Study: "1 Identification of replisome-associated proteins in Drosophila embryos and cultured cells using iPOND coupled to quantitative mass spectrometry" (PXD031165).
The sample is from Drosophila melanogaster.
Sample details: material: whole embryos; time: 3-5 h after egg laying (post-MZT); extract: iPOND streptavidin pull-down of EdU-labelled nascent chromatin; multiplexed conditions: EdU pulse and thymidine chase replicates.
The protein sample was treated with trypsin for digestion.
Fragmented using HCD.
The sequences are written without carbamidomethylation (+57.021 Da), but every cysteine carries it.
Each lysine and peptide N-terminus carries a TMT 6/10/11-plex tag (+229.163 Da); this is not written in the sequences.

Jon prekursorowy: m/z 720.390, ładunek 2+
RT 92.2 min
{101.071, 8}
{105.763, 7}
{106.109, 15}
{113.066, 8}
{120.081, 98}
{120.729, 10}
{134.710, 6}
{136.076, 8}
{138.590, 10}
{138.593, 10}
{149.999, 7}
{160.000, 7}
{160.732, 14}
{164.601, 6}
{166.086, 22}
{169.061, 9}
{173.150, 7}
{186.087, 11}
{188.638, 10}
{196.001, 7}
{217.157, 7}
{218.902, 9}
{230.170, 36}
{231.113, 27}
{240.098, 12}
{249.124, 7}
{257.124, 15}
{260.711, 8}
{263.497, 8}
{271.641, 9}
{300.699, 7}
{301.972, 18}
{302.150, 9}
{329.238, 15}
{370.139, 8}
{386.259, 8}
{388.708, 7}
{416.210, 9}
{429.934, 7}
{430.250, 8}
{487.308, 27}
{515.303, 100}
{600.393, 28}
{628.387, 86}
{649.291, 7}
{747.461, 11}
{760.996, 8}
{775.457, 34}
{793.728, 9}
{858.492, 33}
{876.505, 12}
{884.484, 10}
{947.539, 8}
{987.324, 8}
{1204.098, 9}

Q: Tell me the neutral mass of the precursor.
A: The calculation (m/z − 1.00728) × 2 returns 1438.765 Da.

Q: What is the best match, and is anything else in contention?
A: VGEIFTAAGQAF
Confidence: high

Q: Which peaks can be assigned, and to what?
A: 166.086 -> y1, 329.238 -> b1, 386.259 -> b2, 515.303 -> b3, 628.387 -> b4, 775.457 -> b5, 876.505 -> b6, 947.539 -> b7, 858.492 -> b6-H2O, 487.308 -> a3, 600.393 -> a4, 747.461 -> a5, 186.087 -> internal GQ, 231.113 -> internal FT-H2O, 249.124 -> internal FT, 257.124 -> internal AGQ, 101.071 -> Imm-Q, 120.081 -> Imm-F, 230.170 -> whole tag

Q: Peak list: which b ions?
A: b1, b2, b3, b4, b5, b6 and b7.